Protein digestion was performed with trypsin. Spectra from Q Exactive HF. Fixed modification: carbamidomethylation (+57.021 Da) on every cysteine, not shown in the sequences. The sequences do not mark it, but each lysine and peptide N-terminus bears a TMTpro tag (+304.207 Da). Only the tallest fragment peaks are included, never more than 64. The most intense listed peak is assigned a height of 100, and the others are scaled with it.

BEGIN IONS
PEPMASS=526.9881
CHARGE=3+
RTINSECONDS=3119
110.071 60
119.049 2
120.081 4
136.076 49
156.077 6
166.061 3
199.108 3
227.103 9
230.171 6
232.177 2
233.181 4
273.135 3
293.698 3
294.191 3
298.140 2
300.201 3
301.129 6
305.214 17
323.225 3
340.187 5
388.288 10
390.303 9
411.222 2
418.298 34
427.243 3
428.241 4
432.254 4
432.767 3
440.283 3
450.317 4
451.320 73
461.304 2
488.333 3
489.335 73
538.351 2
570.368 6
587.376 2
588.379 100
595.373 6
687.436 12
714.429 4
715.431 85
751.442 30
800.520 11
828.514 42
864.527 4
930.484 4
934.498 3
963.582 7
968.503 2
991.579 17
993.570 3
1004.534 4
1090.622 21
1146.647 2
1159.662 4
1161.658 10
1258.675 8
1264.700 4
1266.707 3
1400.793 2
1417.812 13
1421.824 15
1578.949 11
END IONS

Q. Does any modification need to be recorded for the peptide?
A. No.

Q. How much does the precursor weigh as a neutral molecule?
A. 1577.942 Da, found by subtracting 1.00728 from the m/z and multiplying the difference by 3.

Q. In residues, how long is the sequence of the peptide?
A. It contains 8 residues.

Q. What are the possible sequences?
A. IAPELYHK
Match probability: 0.99

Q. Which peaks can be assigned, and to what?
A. imm H at 110.07, imm Y at 136.08, internal-PE-CO at 199.11, internal-PE at 227.10, internal-YH-CO at 273.14, internal-APE at 298.14, internal-YH at 301.13, whole tag at 305.21, internal-PEL at 340.19, a(1) at 390.30, internal-APEL at 411.22, b(1) at 418.30, y(4)++ at 432.77, y(1) at 451.32, b(2) at 489.34, y(2)-H2O at 570.37, y(2) at 588.38, a(4) at 687.44, b(4) at 715.43, y(3) at 751.44, a(5) at 800.52, b(5) at 828.51, y(4) at 864.53, a(6) at 963.58, b(6) at 991.58, y(5) at 993.57, y(6) at 1090.62, y(7) at 1161.66, p at 1578.95

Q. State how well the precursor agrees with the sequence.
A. By calculation the m/z is 526.9882, which means an error of -0.1 ppm.

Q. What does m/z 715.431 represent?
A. m/z 715.431 is assigned as b(4), that is, the first 4 residues (IAPE), charge 1+.